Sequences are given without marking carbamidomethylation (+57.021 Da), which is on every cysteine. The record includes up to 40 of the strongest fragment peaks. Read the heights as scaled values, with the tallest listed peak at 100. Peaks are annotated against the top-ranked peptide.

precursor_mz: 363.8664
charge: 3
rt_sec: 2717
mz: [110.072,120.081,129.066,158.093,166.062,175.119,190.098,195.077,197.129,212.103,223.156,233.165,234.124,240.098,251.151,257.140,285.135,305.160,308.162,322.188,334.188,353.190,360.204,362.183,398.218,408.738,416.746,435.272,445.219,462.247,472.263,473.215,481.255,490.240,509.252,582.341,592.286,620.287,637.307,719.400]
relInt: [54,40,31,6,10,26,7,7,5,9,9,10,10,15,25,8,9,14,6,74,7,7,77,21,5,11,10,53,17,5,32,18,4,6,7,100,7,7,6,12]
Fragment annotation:
m/z 175.119: y1
m/z 322.188: y2
m/z 435.272: y3
m/z 582.341: y4
m/z 719.400: y5
m/z 360.204: y5^2
m/z 416.746: y6^2
m/z 158.093: y1-NH3
m/z 305.160: y2-NH3
m/z 472.263: y7-NH3^2
m/z 240.098: b2-H2O
m/z 490.240: b4-H2O
m/z 637.307: b5-H2O
m/z 223.156: internal-LH-CO
m/z 251.151: internal-LH
m/z 257.140: internal-HF-CO
m/z 285.135: internal-HF
m/z 398.218: internal-LHF
m/z 110.072: imm. H
m/z 120.081: imm. F
Peptide: EQLHFIFR, 0.99
PTMs: none | Molecular formula: C52H76N14O12 | Monoisotopic mass: 1088.5767 Da | Precursor mass error: +0.6 ppm | Bonds covered: 6 of 7 | Protein: Cyclin-dependent kinase 16 (CDK16, Q00536) | Protein's organism: Homo sapiens | Precursor neutral mass: 1088.577 Da | Order taken from the database: E1-Q2

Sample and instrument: Material from Homo sapiens was analysed. MS/MS fragmentation: HCD.